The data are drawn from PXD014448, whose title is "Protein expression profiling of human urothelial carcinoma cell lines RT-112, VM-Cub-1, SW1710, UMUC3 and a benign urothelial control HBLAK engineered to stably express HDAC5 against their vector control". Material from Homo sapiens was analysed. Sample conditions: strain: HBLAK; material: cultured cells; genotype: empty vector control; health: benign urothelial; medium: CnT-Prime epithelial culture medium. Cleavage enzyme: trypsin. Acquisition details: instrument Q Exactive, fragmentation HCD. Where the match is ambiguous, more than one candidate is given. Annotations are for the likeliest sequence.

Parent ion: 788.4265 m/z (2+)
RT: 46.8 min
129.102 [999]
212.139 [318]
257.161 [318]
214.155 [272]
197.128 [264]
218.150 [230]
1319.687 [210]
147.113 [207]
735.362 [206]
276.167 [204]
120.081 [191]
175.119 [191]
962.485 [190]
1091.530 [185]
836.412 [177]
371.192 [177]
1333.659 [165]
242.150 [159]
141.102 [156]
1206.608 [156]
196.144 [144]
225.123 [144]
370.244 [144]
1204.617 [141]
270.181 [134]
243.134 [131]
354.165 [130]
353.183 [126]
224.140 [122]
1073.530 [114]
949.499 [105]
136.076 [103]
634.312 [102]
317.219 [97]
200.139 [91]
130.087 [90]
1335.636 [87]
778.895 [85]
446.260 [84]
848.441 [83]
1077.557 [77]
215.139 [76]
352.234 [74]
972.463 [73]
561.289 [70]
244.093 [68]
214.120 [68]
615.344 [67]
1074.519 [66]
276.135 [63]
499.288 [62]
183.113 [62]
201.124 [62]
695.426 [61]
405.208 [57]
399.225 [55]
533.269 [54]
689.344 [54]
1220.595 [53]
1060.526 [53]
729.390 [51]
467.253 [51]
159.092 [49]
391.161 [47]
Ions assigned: 147.113 is y1 +K; 218.150 is y2 +A; 317.219 is y3 +V; 446.260 is y4 +E; 561.289 is y5 +D; 689.344 is y6 +Q; 836.412 is y7 +F; 949.499 is y8 +L; 1077.557 is y9 +Q; 1206.608 is y10 +E; 1319.687 is y11 +L; 257.161 is b2 +[+57.0215]-AK; 370.244 is b3 +L; 499.288 is b4 +E; 129.102 is y1-H2O; 130.087 is y1-NH3; 200.139 is y2-H2O; 201.124 is y2-NH3; 1060.526 is y9-NH3; 352.234 is b3-H2O; 353.183 is int. LEQ-H2O; 371.192 is int. LEQ; 391.161 is int. FQD; 120.081 is immonium F
Rank 1: [+57.0215]-AKLEQLFQDEVAK
Posterior probability: 75%
Runners-up: anything else (prob. 25%)